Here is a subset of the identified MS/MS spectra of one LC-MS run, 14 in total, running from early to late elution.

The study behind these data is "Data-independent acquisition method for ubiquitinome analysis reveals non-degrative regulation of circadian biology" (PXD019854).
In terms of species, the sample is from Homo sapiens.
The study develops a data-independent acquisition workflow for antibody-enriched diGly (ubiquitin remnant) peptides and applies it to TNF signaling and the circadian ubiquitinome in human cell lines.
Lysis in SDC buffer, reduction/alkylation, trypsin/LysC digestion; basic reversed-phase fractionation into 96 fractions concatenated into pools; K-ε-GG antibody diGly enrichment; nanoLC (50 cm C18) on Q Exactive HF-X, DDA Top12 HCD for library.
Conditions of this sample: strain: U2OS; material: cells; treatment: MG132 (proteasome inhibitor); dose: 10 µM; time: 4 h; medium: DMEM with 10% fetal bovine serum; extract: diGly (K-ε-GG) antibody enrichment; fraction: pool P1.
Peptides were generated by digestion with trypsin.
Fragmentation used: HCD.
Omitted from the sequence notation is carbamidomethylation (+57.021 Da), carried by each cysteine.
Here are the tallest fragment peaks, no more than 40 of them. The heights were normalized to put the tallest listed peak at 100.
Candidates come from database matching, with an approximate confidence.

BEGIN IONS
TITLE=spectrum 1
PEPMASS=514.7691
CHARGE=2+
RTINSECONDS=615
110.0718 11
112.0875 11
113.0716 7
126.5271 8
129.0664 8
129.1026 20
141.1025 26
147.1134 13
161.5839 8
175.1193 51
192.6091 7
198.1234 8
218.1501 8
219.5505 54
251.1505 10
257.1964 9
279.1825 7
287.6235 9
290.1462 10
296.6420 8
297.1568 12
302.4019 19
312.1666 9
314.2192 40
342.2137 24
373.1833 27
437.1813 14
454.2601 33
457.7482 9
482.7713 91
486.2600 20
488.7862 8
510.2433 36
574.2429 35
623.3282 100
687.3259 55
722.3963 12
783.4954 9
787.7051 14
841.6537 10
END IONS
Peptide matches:
  K[+114.0429]VLHM[+15.9949]DR [confident, 99%]
Peak identities:
623.3282 → y5-CH4SO
482.7713 → prec-CH4SO(2+)
687.3259 → y5
175.1193 → y1
314.2192 → a2
510.2433 → y4-CH4SO
574.2429 → y4
373.1833 → y3-CH4SO
342.2137 → b2
437.1813 → y3
722.3963 → y6-CH4SO
110.0718 → immonium H
112.0875 → immonium R-NH3
290.1462 → y2
287.6235 → y4(2+)

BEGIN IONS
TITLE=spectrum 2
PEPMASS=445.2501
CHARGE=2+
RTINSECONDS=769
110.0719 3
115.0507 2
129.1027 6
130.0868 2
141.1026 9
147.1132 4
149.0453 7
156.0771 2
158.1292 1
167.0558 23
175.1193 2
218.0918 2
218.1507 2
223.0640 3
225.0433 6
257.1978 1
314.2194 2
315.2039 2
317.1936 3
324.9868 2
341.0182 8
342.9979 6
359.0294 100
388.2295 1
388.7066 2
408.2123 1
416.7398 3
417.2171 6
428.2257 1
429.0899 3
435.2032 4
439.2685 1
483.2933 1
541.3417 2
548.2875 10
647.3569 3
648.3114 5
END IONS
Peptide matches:
  K[+114.0429]VLGCAK [fairly confident, 90%]
Peak identities:
548.2875 → y5
129.1027 → y1-H2O
435.2032 → y4
147.1132 → y1
647.3569 → y6
314.2194 → a2
218.1507 → y2
130.0868 → y1-NH3

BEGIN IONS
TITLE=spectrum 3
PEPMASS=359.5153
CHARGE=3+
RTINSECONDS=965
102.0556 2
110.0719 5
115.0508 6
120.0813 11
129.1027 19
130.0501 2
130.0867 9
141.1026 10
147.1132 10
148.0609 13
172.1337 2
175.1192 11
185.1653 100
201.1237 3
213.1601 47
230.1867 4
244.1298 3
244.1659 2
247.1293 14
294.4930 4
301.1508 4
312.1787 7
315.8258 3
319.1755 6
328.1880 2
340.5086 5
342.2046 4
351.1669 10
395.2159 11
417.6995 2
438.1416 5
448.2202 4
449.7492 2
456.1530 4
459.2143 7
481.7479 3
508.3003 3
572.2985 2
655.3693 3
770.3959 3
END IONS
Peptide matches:
  K[+114.0429]DFIM[+15.9949]HR [fairly confident, 90%]
Peak identities:
120.0813 → immonium F
395.2159 → y3-CH4SO
175.1192 → y1
312.1787 → y2
459.2143 → y3
110.0719 → immonium H
301.1508 → b4-NH3(2+)
655.3693 → y5-CH4SO
770.3959 → y6-CH4SO
508.3003 → y4-CH4SO
417.6995 → y6(2+)
572.2985 → y4

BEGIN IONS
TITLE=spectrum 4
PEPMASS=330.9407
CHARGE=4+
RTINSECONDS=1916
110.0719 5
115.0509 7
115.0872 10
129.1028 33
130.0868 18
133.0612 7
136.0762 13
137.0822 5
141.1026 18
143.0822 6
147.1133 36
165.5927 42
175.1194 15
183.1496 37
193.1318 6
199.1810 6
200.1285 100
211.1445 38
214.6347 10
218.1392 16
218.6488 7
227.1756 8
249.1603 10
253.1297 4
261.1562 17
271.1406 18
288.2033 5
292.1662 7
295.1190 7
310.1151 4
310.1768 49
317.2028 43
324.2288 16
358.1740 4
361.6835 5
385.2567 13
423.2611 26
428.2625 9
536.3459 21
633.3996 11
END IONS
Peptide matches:
  DGHLVK[+114.0429]TAPLR [fairly confident, 90%]
Peak identities:
175.1194 → y1
385.2567 → y3
193.1318 → y3(2+)
110.0719 → immonium H
288.2033 → y2
310.1151 → b3

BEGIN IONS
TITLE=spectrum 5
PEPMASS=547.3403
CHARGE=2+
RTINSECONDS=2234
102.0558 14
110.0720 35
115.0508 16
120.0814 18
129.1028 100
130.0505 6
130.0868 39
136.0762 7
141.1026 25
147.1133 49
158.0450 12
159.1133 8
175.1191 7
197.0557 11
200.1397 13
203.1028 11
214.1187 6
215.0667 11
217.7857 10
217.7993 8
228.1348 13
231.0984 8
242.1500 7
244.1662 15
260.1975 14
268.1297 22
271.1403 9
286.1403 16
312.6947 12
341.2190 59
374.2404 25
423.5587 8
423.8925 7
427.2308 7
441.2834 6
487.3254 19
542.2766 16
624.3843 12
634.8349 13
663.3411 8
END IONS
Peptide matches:
  AGLAK[+114.0429]VVPPK [fairly confident, 90%]
Peak identities:
129.1028 → y1-H2O
341.2190 → y3
147.1133 → y1
130.0868 → y1-NH3
244.1662 → y2
242.1500 → b3
441.2834 → internal K[+114.0429]VV

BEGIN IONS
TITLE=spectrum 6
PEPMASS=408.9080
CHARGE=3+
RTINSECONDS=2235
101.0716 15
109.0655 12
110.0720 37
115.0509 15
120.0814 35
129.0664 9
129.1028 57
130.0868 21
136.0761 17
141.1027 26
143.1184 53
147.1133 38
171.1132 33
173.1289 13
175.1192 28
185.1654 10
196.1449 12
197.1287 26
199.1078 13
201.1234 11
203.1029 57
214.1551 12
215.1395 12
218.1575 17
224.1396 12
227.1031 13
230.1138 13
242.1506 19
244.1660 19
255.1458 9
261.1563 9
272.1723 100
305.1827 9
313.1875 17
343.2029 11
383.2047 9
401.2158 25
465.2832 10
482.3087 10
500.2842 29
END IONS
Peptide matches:
  QILQK[+114.0429]VEPR [confident, 99%]
Peak identities:
272.1723 → y2
500.2842 → y4
175.1192 → y1
401.2158 → y3
242.1506 → b2
101.0716 → a1
214.1551 → a2
224.1396 → b2-H2O
465.2832 → b4-H2O
383.2047 → y3-H2O
255.1458 → y2-NH3

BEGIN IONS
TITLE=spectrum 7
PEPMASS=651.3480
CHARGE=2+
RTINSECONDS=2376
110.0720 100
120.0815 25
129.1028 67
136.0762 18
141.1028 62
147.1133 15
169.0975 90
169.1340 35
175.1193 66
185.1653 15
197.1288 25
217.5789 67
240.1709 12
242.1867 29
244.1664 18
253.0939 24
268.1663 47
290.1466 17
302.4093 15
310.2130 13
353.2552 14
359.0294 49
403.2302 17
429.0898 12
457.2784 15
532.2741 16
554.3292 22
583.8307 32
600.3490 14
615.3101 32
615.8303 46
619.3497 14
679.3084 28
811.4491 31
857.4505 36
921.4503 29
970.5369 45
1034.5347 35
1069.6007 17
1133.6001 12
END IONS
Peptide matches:
  APVLK[+114.0429]M[+15.9949]ELDR [confident, 99%]
Peak identities:
169.0975 → b2
175.1193 → y1
141.1028 → a2
268.1663 → b3
615.8303 → y9(2+)
970.5369 → y7-CH4SO
857.4505 → y6-CH4SO
1034.5347 → y7
583.8307 → y9-CH4SO(2+)
615.3101 → y5-CH4SO
921.4503 → y6
679.3084 → y5
1069.6007 → y8-CH4SO
290.1466 → y2
403.2302 → y3
532.2741 → y4
619.3497 → prec-CH4SO(2+)
310.2130 → internal PVL
240.1709 → a3
1133.6001 → y8

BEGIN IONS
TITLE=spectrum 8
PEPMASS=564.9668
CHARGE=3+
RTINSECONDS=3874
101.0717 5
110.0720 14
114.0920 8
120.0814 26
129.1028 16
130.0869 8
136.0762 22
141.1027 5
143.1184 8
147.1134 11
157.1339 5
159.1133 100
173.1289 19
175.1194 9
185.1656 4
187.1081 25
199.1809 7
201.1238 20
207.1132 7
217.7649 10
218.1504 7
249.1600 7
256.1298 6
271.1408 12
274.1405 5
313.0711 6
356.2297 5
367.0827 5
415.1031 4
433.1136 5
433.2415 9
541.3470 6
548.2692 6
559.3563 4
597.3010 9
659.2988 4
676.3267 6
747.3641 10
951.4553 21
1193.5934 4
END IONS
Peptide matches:
  SVSLLK[+114.0429]GFAQDSQAK [fairly confident, 90%]
Peak identities:
159.1133 → a2
120.0814 → immonium F
187.1081 → b2
951.4553 → y9
201.1238 → y2-NH3
129.1028 → y1-H2O
147.1134 → y1
747.3641 → y7
433.2415 → y4
597.3010 → y10(2+)
130.0869 → y1-NH3
218.1504 → y2
548.2692 → y5
256.1298 → b3-H2O
676.3267 → y6
356.2297 → internal LK[+114.0429]
101.0717 → immonium Q
274.1405 → b3
659.2988 → y6-NH3
1193.5934 → y10

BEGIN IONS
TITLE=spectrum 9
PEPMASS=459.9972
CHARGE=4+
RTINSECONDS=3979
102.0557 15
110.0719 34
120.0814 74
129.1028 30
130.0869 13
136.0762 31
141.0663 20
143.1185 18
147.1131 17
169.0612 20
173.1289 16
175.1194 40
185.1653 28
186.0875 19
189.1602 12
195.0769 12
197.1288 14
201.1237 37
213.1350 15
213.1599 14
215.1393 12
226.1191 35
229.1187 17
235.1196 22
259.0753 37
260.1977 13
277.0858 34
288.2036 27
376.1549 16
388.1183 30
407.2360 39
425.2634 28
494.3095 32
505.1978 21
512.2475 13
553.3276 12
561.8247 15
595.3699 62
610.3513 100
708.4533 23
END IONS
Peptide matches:
  VEM[+15.9949]ELPGDK[+114.0429]IGLHLR [confident, 99%]
Peak identities:
610.3513 → y10(2+)
595.3699 → y5
175.1194 → y1
407.2360 → y10(3+)
259.0753 → internal EM[+15.9949]-H2O
201.1237 → a2
110.0719 → immonium H
277.0858 → internal EM[+15.9949]
425.2634 → y3
288.2036 → y2
708.4533 → y6
505.1978 → b4
229.1187 → b2
376.1549 → b3
561.8247 → y9(2+)
213.1350 → y3(2+)
102.0557 → immonium E
512.2475 → internal PGDK[+114.0429]

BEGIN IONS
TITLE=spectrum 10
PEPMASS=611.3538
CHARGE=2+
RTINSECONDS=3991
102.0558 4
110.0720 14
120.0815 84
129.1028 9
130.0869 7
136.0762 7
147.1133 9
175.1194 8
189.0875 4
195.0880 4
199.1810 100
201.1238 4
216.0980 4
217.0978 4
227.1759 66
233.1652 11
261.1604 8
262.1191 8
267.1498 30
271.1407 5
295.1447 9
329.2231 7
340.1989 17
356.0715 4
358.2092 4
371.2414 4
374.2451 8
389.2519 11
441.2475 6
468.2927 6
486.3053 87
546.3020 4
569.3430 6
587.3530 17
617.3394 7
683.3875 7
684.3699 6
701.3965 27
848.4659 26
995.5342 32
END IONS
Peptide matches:
  ILFFNTPK[+114.0429]K [confident, 99%]
Peak identities:
199.1810 → a2
486.3053 → y3
120.0815 → immonium F
227.1759 → b2
995.5342 → y7
267.1498 → internal FF-CO
701.3965 → y5
848.4659 → y6
587.3530 → y4
340.1989 → internal PK[+114.0429]
389.2519 → y2
233.1652 → internal LF-CO
129.1028 → y1-H2O
147.1133 → y1
295.1447 → internal FF
374.2451 → b3
261.1604 → internal LF
262.1191 → internal FN
130.0869 → y1-NH3
683.3875 → y5-H2O
684.3699 → y5-NH3
441.2475 → internal TPK[+114.0429]
468.2927 → y3-H2O
569.3430 → y4-H2O
216.0980 → internal NT
546.3020 → y8-NH3(2+)
371.2414 → y2-H2O

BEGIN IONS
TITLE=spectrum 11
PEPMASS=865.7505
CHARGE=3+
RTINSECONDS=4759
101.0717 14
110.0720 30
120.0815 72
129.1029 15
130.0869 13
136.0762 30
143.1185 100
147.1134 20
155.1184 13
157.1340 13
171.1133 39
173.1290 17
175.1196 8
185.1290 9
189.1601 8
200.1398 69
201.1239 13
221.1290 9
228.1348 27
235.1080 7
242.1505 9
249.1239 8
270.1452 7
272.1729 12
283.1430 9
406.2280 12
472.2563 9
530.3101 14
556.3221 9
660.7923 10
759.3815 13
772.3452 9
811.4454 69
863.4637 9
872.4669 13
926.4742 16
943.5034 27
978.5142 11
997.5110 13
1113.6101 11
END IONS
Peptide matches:
  ACM[+15.9949]FSSHLTSVTFLADPSAGGGLPR [fairly confident, 90%]
Peak identities:
120.0815 → immonium F
811.4454 → y9
110.0720 → immonium H
228.1348 → internal GGL
926.4742 → y10
997.5110 → y11
272.1729 → y2
406.2280 → y9(2+)
660.7923 → b12-H2O(2+)
556.3221 → y6
175.1196 → y1

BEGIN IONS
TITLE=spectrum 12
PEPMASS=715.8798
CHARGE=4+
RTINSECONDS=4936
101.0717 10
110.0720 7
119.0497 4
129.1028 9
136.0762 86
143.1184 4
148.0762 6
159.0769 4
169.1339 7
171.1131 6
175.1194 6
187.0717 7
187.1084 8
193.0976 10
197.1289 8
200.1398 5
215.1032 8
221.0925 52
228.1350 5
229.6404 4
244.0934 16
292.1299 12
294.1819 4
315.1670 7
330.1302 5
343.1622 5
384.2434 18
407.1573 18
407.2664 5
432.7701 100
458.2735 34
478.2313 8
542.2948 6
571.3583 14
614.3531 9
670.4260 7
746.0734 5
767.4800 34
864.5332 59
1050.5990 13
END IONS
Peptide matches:
  YGADVDAGSIVHAAQK[+114.0429]LGEPPVLPVSR [fairly confident, 90%]
Peak identities:
432.7701 → y8(2+)
136.0762 → immonium Y
864.5332 → y8
221.0925 → b2
458.2735 → y4
767.4800 → y7
384.2434 → y7(2+)
407.1573 → b4
244.0934 → internal GAD
571.3583 → y5
1050.5990 → y10
292.1299 → b3
101.0717 → immonium Q
193.0976 → a2
187.1084 → internal VS
215.1032 → internal DV
197.1289 → internal PV
110.0720 → immonium H
187.0717 → internal AD
670.4260 → y6
169.1339 → internal PV-CO
175.1194 → y1
171.1131 → internal LG
542.2948 → internal K[+114.0429]LGE
343.1622 → internal GADV
407.2664 → internal PPVL
330.1302 → internal DVD
159.0769 → internal AD-CO
143.1184 → internal LG-CO
229.6404 → y4(2+)
294.1819 → internal PPV

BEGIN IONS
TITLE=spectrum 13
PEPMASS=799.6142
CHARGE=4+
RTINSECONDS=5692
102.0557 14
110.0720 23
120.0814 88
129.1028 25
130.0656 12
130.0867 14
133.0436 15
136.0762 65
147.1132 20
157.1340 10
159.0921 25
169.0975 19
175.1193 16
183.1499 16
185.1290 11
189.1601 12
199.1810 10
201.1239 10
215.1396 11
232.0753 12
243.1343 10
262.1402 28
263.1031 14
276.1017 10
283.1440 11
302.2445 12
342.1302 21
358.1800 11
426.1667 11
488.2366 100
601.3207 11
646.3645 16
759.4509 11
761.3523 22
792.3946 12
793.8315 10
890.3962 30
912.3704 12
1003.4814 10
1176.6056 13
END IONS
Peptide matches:
  ACSGK[+114.0429]FM[+15.9949]PIM[+15.9949]QWLYFDALECLPEDK [fairly confident, 90%]
Peak identities:
488.2366 → y4
120.0814 → immonium F
136.0762 → immonium Y
890.3962 → y7
262.1402 → y2
129.1028 → y1-H2O
159.0921 → immonium W
761.3523 → y6
342.1302 → internal PED
147.1132 → y1
133.0436 → immonium C(cam)
130.0867 → y1-NH3
102.0557 → immonium E
263.1031 → internal FD
912.3704 → b7
232.0753 → b2
426.1667 → internal YFD
185.1290 → internal AL
215.1396 → internal LE-CO
358.1800 → internal M[+15.9949]PI
601.3207 → y5
157.1340 → internal AL-CO
243.1343 → internal LE
1003.4814 → y8
276.1017 → internal M[+15.9949]Q

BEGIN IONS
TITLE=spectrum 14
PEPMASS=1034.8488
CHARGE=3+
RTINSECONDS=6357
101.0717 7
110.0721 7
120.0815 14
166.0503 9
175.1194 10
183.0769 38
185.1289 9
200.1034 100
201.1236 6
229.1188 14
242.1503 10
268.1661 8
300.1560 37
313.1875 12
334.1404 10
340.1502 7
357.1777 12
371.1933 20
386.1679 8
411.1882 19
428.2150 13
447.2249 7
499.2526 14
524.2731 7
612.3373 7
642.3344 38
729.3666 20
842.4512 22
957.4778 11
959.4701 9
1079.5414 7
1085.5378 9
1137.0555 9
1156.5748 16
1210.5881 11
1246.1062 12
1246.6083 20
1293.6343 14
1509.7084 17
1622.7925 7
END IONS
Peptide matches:
  AQLDALAFDIQFFISEHAQDLSPQQNR [confident, 99%]
Peak identities:
200.1034 → b2
642.3344 → y5
183.0769 → b2-NH3
300.1560 → internal LDA
842.4512 → y7
1246.6083 → y21(2+)+i
729.3666 → y6
371.1933 → internal DALA
411.1882 → b4-NH3
1509.7084 → y13
1156.5748 → y10
229.1188 → internal LD
499.2526 → b5
1293.6343 → y11
120.0815 → immonium F
428.2150 → b4
357.1777 → internal QLD
313.1875 → b3
1246.1062 → y21(2+)
1210.5881 → y20(2+)
957.4778 → y8
175.1194 → y1
242.1503 → internal QL
334.1404 → internal AFD
1085.5378 → y9
185.1289 → internal AL
1137.0555 → y19(2+)
1622.7925 → y14
612.3373 → b6
101.0717 → immonium Q
110.0721 → immonium H
1079.5414 → y18(2+)
447.2249 → internal LAFD
201.1236 → internal IS